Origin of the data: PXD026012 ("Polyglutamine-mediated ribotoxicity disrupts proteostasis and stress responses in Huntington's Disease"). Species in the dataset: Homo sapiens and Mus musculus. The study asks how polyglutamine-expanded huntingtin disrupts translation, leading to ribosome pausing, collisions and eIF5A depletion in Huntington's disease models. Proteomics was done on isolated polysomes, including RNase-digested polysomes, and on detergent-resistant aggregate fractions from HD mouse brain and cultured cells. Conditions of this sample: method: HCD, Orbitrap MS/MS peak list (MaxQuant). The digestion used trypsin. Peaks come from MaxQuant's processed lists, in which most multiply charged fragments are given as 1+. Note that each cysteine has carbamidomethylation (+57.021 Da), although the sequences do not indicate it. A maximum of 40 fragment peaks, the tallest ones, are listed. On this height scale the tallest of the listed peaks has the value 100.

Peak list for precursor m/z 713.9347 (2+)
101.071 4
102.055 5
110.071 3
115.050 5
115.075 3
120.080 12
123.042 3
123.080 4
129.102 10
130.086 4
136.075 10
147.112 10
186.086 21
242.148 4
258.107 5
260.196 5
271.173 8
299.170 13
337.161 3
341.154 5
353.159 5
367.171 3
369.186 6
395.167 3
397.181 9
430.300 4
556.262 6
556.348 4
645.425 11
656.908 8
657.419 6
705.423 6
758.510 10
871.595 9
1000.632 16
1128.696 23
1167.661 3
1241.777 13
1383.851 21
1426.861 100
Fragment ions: y1 (147.112); y2 (260.196); y4 (430.300); y6 (645.425); y7 (758.510); y8 (871.595); y9 (1000.632); y10 (1128.696); y11 (1241.777); y12^2+ (656.908); b1 (115.050); b2 (186.086); b3 (299.170); b5 (556.262); b11 (1167.661); y1-H2O (129.102); y1-NH3 (130.086); a3 (271.173); precursor-NH3^2+ (705.423); precursor (1426.861); LQ internal (242.148); QE internal (258.107); immonium Q (101.071); immonium E (102.055)
Interpretation: [+43.0058]-AALQELLSKGLIK (good)
Chemical formula: C64H115N17O19 | Theoretical neutral mass: 1425.8555 Da | Precursor mass error: -0.5 ppm | Matched intensity: 75% | Cleavages seen: 10 of 12 | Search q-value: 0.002 | Taxon: Homo sapiens